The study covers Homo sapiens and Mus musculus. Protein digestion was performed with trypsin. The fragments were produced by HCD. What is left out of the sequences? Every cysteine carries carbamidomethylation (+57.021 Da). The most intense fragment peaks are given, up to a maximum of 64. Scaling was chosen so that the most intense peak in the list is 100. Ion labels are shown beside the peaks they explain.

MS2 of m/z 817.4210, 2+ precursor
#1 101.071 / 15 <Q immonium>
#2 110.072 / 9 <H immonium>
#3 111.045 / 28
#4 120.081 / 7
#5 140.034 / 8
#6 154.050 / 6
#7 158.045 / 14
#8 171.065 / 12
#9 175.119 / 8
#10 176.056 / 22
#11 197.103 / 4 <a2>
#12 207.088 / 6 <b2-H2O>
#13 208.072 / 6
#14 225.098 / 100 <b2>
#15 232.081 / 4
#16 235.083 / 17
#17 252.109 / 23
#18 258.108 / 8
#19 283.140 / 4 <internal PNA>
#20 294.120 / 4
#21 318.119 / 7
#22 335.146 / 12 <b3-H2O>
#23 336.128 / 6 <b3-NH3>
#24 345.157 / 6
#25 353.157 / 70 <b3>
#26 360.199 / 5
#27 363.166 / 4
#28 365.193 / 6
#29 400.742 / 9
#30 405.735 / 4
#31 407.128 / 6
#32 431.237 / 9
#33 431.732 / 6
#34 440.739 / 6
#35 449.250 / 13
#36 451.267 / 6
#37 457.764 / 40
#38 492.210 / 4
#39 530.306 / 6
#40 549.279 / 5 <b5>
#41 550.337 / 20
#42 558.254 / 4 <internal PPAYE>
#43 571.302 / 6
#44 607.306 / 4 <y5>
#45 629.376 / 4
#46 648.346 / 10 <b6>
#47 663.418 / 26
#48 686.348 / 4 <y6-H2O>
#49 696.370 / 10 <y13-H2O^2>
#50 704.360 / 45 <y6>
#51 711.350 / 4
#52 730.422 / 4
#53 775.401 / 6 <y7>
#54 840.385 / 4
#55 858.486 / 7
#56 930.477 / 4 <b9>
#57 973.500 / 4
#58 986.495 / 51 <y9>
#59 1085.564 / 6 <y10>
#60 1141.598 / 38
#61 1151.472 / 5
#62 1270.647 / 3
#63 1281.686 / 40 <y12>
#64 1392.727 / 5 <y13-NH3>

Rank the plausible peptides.
SHQPVVPNAPPAYEK
Reliability: confident